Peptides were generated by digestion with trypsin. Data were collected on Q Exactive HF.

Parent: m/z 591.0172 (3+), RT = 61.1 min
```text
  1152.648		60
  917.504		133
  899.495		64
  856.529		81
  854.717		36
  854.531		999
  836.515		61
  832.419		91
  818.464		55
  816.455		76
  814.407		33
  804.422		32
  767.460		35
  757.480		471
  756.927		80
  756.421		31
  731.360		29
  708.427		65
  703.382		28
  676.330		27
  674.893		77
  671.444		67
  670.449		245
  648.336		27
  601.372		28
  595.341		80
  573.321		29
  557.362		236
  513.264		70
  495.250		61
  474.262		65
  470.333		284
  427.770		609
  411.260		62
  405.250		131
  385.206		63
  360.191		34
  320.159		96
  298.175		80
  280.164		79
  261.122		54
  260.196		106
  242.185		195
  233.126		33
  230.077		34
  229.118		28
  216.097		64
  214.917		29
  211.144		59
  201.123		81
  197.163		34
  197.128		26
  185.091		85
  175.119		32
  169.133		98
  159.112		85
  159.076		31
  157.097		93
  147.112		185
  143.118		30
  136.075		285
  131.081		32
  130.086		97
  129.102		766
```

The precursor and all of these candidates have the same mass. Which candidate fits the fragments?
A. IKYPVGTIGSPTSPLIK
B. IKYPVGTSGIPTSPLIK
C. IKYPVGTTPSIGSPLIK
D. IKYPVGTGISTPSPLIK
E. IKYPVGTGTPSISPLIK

Select E (IKYPVGTGTPSISPLIK). Compare the matched b and y ions: 8 for A, 8 for B, 8 for C, 9 for D and 14 for E.

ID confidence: secure
Annotated peaks: 854.531: y8; 129.102: y1-18; 427.770: y8(2+); 757.480: y7; 136.075: Y immonium; 470.333: y4; 670.449: y6; 557.362: y5; 242.185: b2; 147.112: y1; 917.504: b9; 405.250: b3; 260.196: y2; 169.133: PV-28 internal; 130.086: y1-17; 157.097: VG internal; 185.091: PS internal; 201.123: SI internal; 298.175: PSI internal; 595.341: PSISPL internal; 280.164: PSI-18 internal; 674.893: y14-18(2+); 816.455: b8; 513.264: PVGTGT internal; 216.097: GTG internal; 899.495: b9-18; 385.206: PSIS internal; 411.260: ISPL internal; 836.515: y8-18; 1152.648: y12-18; 211.144: PL internal; 261.122: YP internal; 360.191: YPV internal; 233.126: YP-28 internal; 131.081: GT-28 internal; 756.421: b15(2+); 159.076: GT internal; 601.372: b5; 197.128: PV internal